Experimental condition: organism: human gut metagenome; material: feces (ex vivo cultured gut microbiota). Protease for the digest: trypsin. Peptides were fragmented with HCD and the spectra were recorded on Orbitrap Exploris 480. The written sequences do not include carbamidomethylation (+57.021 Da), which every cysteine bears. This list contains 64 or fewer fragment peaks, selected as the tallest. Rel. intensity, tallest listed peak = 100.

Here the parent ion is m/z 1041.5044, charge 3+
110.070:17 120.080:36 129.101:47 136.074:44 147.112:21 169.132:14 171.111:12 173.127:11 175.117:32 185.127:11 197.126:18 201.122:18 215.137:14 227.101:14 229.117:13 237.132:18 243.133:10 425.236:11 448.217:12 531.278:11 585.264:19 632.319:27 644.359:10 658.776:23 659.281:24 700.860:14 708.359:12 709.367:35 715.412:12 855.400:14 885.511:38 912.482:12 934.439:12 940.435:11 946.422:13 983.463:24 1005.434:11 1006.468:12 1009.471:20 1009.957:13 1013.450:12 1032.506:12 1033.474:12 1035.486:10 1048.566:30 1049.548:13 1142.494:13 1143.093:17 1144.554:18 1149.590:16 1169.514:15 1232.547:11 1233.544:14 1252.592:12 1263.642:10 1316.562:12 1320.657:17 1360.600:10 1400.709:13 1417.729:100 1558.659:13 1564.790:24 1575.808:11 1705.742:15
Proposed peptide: VHGLSDVM(+15.99)QGEM(+15.99)LEFPGNTYGLALNLER (fairly confident, 90%)
Mods: oxidation on M8 and oxidation on M12
Calculated mass: 3121.4849 Da
Order taken from the database: V1-H2, G3-V7, G10-E11, L13-E14, N18-T19, G21-L22, N25-E27
Fragment assignments: 175.117 y1, 531.278 y4, 644.359 y5, 715.412 y6, 885.511 y8, 1048.566 y9, 1263.642 y11, 1320.657 y12, 1417.729 y13, 709.367 y13^2, 1564.790 y14, 237.132 b2, 708.359 b7, 855.400 b8, 983.463 b9, 1169.514 b11, 585.264 b11^2, 1316.562 b12, 658.776 b12^2, 1558.659 b14, 1705.742 b15, 1400.709 y13-NH3, 700.860 y13-NH3^2, 1033.474 y18-NH3^2, 1035.486 prec-H2O^3, 171.111 internal-GL, 173.127 internal-LS-CO, 185.127 internal-LA, 201.122 internal-LS, 215.137 internal-LE-CO, 243.133 internal-LE, 110.070 immonium H, 120.080 immonium F, 136.074 immonium Y, 659.281 b12^2 13C